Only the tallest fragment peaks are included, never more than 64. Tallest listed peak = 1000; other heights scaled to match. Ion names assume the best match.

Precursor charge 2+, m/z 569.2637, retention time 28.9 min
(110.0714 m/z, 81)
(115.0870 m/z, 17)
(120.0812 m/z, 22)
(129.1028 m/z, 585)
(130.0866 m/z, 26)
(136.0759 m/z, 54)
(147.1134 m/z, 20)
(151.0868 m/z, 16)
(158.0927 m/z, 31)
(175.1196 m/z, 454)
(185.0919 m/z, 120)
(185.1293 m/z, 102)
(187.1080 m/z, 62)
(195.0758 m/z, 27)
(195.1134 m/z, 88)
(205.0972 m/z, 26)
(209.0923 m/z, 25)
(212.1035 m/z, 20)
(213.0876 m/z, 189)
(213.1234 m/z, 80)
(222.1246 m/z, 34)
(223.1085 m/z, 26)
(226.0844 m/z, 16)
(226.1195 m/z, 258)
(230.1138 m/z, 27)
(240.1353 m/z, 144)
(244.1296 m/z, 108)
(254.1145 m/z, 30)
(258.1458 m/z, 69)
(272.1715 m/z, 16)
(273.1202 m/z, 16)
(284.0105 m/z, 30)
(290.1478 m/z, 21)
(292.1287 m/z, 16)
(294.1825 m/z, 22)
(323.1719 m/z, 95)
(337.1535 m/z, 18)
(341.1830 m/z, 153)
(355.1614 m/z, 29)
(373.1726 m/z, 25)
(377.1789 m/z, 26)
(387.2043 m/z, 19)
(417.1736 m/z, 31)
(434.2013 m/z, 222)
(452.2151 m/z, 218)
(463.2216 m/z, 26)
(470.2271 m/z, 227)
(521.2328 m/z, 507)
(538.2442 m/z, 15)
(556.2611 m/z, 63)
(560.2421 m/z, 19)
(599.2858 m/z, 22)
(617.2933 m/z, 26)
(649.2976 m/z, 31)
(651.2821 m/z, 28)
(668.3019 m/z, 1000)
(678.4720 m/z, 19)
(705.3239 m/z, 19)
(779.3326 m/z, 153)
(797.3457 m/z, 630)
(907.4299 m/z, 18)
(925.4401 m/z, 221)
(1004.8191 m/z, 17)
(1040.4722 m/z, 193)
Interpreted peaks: y1 175.1196, y2 290.1478, y3 377.1789, y4 434.2013, y5 521.2328, y6 668.3019, y7 797.3457, y8 925.4401, y8^2+ 463.2216, y9 1040.4722, b2 213.0876, b3 341.1830, b4 470.2271, b5 617.2933, y1-NH3 158.0927, y2-NH3 273.1202, y4-NH3 417.1736, y7-H2O 779.3326, y8-H2O 907.4299, b2-H2O 195.0758, b3-H2O 323.1719, b4-H2O 452.2151, b5-H2O 599.2858, a2 185.0919, KE-H2O internal 240.1353, DK internal 244.1296, KE internal 258.1458, FSG internal 292.1287, DKE-H2O internal 355.1614, DKE internal 373.1726, Imm-F 120.0812
Peptide: PDKEFSGSDR
Estimated probability: 99%
Mods: none
Precursor error: +2.7 ppm
Protein match: SNW domain-containing protein 1 (SNW1, Q13573)
Protein positions: 474-483
Precursor neutral mass: 1136.513 Da
Residues the ladder does not order: none

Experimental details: Sampled organism(s): Homo sapiens. Method used for fragmentation: HCD.